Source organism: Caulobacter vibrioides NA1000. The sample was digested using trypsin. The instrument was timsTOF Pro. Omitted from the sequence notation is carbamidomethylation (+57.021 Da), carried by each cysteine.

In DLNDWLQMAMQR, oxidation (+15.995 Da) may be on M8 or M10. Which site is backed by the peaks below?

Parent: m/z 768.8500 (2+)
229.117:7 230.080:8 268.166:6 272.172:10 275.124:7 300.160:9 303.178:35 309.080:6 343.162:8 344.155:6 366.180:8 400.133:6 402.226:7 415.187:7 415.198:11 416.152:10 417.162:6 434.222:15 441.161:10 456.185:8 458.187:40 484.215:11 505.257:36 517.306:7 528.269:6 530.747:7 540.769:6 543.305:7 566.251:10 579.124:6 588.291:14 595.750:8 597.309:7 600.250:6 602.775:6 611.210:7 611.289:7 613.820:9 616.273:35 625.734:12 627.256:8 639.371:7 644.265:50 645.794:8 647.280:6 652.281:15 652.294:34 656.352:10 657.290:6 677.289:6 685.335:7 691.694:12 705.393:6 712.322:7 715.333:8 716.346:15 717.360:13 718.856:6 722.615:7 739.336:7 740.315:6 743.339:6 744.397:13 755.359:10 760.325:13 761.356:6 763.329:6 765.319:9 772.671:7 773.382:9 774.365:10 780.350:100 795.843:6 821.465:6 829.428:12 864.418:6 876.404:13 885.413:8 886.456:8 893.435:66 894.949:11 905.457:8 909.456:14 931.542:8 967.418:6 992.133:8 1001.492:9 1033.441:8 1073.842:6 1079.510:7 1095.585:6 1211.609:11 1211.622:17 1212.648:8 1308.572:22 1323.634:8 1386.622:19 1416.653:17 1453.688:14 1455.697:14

Localized to M8: DLNDWLQM[+15.9949]AMQR. Compatible with y3 at 434.222 and y4 at 505.257: M8. Not compatible: M10.

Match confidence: confident
Peak labels:
y2	303.178
y3	434.222
y4	505.257
y5	652.294
y6	780.350
y7	893.435
y8	1079.510
y10	1308.572
b2	229.117
b3	343.162
b4	458.187
b5	644.265
b7	885.413
y5-CH4SO	588.291
y6-NH3	763.329
y7-NH3	876.404
y10-H2O 2+	645.794
b4-NH3	441.161
b6-H2O	739.336
b6-NH3	740.315
a5	616.273
prec-NH3 2+	760.325
internal ND	230.080
internal DWL	415.198